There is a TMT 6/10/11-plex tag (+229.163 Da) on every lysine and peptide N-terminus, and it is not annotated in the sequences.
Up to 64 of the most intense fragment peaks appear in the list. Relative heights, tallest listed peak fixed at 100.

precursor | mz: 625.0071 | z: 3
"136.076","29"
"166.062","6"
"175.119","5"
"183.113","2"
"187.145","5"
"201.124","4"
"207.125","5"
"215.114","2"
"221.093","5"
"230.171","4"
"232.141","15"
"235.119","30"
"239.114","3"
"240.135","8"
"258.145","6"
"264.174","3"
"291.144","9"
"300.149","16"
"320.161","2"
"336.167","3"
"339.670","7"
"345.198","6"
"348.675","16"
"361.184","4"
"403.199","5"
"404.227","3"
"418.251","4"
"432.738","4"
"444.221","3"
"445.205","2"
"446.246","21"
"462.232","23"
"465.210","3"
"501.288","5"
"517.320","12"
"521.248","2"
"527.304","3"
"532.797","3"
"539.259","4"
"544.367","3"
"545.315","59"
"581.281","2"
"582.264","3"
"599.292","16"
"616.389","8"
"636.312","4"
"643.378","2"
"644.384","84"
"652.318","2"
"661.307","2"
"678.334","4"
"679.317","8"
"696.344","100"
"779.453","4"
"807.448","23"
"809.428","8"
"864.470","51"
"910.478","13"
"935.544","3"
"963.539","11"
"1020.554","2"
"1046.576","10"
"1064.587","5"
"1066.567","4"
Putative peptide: DTVVYGVTIPHTEGR
How sure: 99%
Modified residues: only the fixed ones
Monoisotopic mass: 1871.9944 Da
Bonds covered: 14 of 14
Source protein: long-chain-fatty-acid--CoA ligase (Fatp1, E1JHE4)
Species: Drosophila melanogaster
Neutral mass: 1871.999 Da
Order not fixed by the main ion series: none
What each peak is: 696.344 is y6, 644.384 is b4, 545.315 is b3, 864.470 is b6, 235.119 is PH internal, 136.076 is imm Y, 807.448 is b5, 462.232 is y4, 446.246 is b2, 300.149 is y5^2, 348.675 is y6^2, 599.292 is y5, 232.141 is y2, 910.478 is y8, 517.320 is a3, 963.539 is b7, 1046.576 is b8-H2O, 291.144 is y5-H2O^2, 679.317 is y6-NH3, 240.135 is GVT-H2O internal, 616.389 is a4, 809.428 is y7, 339.670 is y6-H2O^2, 345.198 is b1, 258.145 is GVT internal, 175.119 is y1, 221.093 is YG internal, 1064.587 is b8, 207.125 is PH-CO internal, 678.334 is y6-H2O, 1066.567 is y10, 361.184 is y3, 230.171 is whole tag, 779.453 is a5, 201.124 is TV internal, 418.251 is a2, 239.114 is HT internal, 935.544 is a7, 527.304 is b3-H2O, 582.264 is y5-NH3, 444.221 is y4-H2O, 336.167 is PHT internal, 465.210 is PHTE internal, 215.114 is y2-NH3, 320.161 is VYG internal, 183.113 is TV-H2O internal, 445.205 is y4-NH3, 581.281 is y5-H2O

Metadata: The analysed material came from Drosophila melanogaster. Experimental condition: run type: fraction series; strain: w1118; material: thorax (skeletal muscle), male; mixed conditions: age 1 week and 8 weeks; fraction: 14. The proteins were cleaved with trypsin. Fragmentation: HCD; instrument: Orbitrap Fusion.